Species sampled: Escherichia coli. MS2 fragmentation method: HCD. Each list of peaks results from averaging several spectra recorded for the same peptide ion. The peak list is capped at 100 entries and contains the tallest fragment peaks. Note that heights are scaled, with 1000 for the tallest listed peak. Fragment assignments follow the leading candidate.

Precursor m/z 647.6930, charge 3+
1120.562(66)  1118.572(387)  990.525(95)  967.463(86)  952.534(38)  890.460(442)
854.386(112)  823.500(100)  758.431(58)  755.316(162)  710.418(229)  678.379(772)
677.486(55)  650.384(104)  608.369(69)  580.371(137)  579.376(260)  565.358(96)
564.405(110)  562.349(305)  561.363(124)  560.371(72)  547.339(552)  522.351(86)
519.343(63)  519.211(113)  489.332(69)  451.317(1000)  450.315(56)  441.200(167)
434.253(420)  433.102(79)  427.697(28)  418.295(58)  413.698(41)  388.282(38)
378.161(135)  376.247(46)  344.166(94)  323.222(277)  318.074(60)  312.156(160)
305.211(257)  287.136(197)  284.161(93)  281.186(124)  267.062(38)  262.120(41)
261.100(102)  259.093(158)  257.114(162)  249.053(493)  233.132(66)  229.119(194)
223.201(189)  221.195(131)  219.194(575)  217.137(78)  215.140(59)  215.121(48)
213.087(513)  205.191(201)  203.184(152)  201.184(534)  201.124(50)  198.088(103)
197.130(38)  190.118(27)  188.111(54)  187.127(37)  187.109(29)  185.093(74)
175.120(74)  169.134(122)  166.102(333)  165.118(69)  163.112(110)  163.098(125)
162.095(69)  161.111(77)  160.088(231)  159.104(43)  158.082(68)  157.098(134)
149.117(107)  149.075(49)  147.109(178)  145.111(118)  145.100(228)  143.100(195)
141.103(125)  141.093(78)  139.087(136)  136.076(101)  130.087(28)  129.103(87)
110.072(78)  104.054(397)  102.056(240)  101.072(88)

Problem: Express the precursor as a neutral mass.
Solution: The calculation (m/z − 1.00728) × 3 returns 1940.057 Da.

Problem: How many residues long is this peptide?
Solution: Peptide length = 11 residues.

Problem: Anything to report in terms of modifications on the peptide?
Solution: Yes. What should be reported: an iTRAQ 8-plex tag on the N-terminus and an iTRAQ 8-plex tag on K11.

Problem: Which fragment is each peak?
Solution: 451.317 (y1); 579.376 (y2); 710.418 (y3); 823.500 (y4); 952.534 (y5); 434.253 (b1); 547.339 (b2); 678.379 (b3); 890.460 (b5); 1118.572 (b7); 561.363 (y2-H2O); 562.349 (y2-NH3); 519.343 (a2); 650.384 (a3); 312.156 (int PDV); 441.200 (int PDVE); 101.072 (immonium Q); 102.056 (immonium E); 104.054 (immonium M); 305.211 (intact tag); 580.371 (y2 isotope)

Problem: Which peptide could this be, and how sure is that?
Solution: (itraq8)-ELMPDVELMQK(itraq8)
Confidence: 99%
Alternatives: -

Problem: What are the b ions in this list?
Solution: b1, b2, b3, b5 and b7.

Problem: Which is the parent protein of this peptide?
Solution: AsmA family protein YhjG (yhjG, P37645), residues 488 to 498.

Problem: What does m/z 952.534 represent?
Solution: The peak at m/z 952.534 is assigned to y5, which represents the last 5 residues (ELMQK), charge 1+.

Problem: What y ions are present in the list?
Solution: y1, y2, y3, y4 and y5.